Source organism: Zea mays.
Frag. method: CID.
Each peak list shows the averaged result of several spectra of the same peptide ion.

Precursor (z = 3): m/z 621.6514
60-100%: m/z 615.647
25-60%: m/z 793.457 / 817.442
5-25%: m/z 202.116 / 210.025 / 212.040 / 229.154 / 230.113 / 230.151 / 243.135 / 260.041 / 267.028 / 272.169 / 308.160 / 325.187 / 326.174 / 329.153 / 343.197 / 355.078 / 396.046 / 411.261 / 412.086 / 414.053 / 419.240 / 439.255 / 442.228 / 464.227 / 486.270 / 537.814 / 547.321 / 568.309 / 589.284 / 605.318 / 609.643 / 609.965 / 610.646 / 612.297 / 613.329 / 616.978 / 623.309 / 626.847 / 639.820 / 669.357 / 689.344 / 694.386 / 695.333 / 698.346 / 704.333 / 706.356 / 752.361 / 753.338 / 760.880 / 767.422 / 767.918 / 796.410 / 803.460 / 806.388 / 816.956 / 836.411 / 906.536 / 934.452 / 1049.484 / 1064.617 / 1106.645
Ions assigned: 202.12: a2, 230.11: b2, 230.15: internal-TK, 243.14: internal-LE, 272.17: y2, 325.19: b3-H2O, 326.17: b3-NH3, 343.20: b3, 419.24: y3, 439.26: b4-NH3, 568.31: b5-NH3, 589.28: y10++, 605.32: y4, 615.65: parent-H2O+++, 639.82: y11++, 669.36: b6-NH3, 689.34: y5-NH3, 695.33: y12-H2O++, 704.33: y12++, 706.36: y5, 752.36: y13-NH3++, 760.88: y13++, 796.41: b14++, 817.44: y14++, 836.41: b15-NH3++, 934.45: y8, 1049.48: y9
Candidates:
* QTILETKDGGNTWFPR [confident, 99%]
Elemental formula: C83H127N23O26
Bond coverage: 11 of 15
Stretches of unproven order: Q1-T2, G9-N11, P15-R16